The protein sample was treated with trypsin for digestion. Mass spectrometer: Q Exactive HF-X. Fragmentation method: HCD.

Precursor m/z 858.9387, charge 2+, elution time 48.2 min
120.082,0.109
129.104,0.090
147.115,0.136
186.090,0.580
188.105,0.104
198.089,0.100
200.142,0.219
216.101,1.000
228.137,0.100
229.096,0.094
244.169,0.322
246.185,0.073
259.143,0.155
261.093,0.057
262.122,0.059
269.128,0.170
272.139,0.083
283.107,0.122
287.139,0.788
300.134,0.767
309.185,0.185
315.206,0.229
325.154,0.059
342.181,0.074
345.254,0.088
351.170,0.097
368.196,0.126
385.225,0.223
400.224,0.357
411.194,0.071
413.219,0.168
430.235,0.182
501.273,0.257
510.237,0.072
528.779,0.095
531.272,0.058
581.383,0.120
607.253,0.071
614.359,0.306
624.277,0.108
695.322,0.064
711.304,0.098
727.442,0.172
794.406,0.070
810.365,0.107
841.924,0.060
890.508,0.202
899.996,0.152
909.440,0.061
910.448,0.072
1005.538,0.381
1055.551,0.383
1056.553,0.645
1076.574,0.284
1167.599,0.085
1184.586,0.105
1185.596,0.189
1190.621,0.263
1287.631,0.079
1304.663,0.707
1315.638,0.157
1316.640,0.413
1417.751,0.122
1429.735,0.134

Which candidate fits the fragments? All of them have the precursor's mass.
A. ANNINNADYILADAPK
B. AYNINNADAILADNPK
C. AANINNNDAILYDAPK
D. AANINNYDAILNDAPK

A, that is, ANNINNADYILADAPK.

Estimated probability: 99%
Interpreted peaks:
* 129.10 = y1-H2O+
* 147.12 = y1+
* 186.09 = b2+
* 200.14 = int NI-CO
* 228.14 = int NI
* 229.10 = int NN
* 244.17 = y2+
* 272.14 = a3+
* 283.11 = b3-NH3+
* 300.13 = b3+
* 315.21 = y3+
* 342.18 = int NNI
* 385.23 = a4+
* 413.22 = b4+
* 430.24 = y4+
* 501.27 = y5+
* 510.24 = b5-NH3+
* 614.36 = y6+
* 624.28 = b6-NH3+
* 695.32 = b7-NH3+
* 727.44 = y7+
* 890.51 = y8+
* 1005.54 = y9+
* 1076.57 = y10+
* 1190.62 = y11+
* 1304.66 = y12+
* 1417.75 = y13+
Probably co-isolated: NTAIMEPMMDHVVVK, charge 2, m/z 857.93; its peaks: b2+ 216.10, y2+ 246.19, b3+ 287.14, y3+ 345.25, b4+ 400.22, y5+ 581.38, y9+ 1055.55, y11+ 1315.64